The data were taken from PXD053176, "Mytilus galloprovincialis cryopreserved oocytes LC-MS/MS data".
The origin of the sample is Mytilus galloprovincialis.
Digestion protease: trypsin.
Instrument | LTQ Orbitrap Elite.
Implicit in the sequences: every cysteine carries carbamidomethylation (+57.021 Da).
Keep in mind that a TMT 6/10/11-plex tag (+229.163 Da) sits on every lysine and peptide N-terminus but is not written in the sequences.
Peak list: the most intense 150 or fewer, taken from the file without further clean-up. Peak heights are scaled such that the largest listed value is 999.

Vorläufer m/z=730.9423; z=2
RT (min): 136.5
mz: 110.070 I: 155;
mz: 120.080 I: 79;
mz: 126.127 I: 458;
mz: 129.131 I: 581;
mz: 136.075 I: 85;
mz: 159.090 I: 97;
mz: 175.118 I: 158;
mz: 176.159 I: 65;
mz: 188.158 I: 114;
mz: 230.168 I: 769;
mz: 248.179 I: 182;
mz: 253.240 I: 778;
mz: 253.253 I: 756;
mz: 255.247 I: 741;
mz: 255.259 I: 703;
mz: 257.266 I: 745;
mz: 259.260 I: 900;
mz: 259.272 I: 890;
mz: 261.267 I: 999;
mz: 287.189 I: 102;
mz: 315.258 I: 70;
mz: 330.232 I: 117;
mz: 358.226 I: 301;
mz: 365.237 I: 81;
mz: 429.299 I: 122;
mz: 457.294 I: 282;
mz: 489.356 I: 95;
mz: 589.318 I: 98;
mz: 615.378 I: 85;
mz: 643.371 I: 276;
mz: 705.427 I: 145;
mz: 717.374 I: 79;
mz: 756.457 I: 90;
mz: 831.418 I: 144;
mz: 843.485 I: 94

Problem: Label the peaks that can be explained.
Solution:
| m/z | ion |
|---|---|
| 489.356 | y2 +KI |
| 705.427 | y4 +SE |
| 287.189 | b1 +G |
| 358.226 | b2 +A |
| 457.294 | b3 +V |
| 643.371 | b4 +W |
| 756.457 | b5 +I |
| 843.485 | b6 +S |
| 330.232 | a2 |
| 429.299 | a3 |
| 615.378 | a4 |
| 159.090 | W immonium |
| 230.168 | cleaved tag |
| 126.127 | tag reporter |
| 129.131 | tag reporter |

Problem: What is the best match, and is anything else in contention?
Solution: GAVWISEKI - 0.99

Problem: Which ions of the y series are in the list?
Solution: y2 and y4.

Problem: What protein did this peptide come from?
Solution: 5-demethoxyubiquinone hydroxylase, mitochondrial (MGAL_10B078299, A0A8B6D3K2), residues 192 to 200.

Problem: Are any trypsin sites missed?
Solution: 1 skipped, after K8.